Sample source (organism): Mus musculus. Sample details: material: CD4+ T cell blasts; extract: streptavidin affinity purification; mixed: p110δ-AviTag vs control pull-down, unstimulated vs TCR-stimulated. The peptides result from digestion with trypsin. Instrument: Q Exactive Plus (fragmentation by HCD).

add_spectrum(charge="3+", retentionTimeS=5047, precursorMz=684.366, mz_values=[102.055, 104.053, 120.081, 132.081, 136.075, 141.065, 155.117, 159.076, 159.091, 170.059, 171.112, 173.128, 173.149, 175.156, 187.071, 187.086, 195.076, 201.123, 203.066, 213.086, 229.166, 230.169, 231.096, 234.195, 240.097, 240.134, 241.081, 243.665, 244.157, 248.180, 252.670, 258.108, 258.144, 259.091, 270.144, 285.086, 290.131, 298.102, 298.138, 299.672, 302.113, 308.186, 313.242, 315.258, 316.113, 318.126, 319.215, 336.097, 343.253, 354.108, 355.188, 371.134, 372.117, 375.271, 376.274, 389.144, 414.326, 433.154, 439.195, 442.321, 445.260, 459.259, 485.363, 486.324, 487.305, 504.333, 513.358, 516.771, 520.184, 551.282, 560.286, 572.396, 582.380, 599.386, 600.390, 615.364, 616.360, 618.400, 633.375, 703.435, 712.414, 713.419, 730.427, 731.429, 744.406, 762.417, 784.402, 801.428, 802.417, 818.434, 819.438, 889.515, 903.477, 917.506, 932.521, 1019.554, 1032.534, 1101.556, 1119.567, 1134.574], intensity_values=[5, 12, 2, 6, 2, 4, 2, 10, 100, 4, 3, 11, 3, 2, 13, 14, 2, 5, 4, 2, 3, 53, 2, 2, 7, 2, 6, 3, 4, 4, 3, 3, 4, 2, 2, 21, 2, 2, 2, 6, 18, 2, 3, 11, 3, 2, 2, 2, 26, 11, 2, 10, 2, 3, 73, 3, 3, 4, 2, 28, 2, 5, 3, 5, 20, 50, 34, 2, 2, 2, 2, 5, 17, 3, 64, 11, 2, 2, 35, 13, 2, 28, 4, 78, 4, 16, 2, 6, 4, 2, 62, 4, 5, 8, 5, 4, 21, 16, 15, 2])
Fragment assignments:
376.274  y1
504.333  y2
252.670  y2^2+
633.375  y3
762.417  y4
819.438  y5
932.521  y6
1019.554  y7
1134.574  y8
343.253  b1
442.321  b2
513.358  b3
600.390  b4
731.429  b5
917.506  b6
1032.534  b7
1119.567  b8
486.324  y2-H2O
487.305  y2-NH3
244.157  y2-NH3^2+
615.364  y3-H2O
308.186  y3-H2O^2+
744.406  y4-H2O
801.428  y5-H2O
802.417  y5-NH3
582.380  b4-H2O
713.419  b5-H2O
1101.556  b8-H2O
315.258  a1
414.326  a2
485.363  a3
572.396  a4
703.435  a5
889.515  a6
141.065  internal-AS-H2O
159.076  internal-AS
171.112  internal-VA
173.128  internal-SL-CO
187.071  internal-GE
201.123  internal-SL
203.066  internal-DS
231.096  internal-EE-CO
240.097  internal-EQ-H2O
240.134  internal-VAS-H2O
241.081  internal-EE-H2O
258.108  internal-EQ
258.144  internal-VAS
259.091  internal-EE
290.131  internal-MW-CO
298.102  internal-GEE-H2O
302.113  internal-WD
316.113  internal-GEE
318.126  internal-MW
371.134  internal-WDS-H2O
389.144  internal-WDS
433.154  internal-MWD
520.184  internal-SMWD
102.055  imm(E)
104.053  imm(M)
159.091  imm(W)
230.169  whole tag
Leading candidate: (tmt)-IVASMWDSLGEEQK(tmt) (confidence 99%)
Modifications: a TMT 6/10/11-plex tag on the N-terminus and a TMT 6/10/11-plex tag on K14 | Monoisotopic mass: 2050.0811 Da | Explained intensity: 87% | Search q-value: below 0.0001 | Precursor neutral mass: 2050.076 Da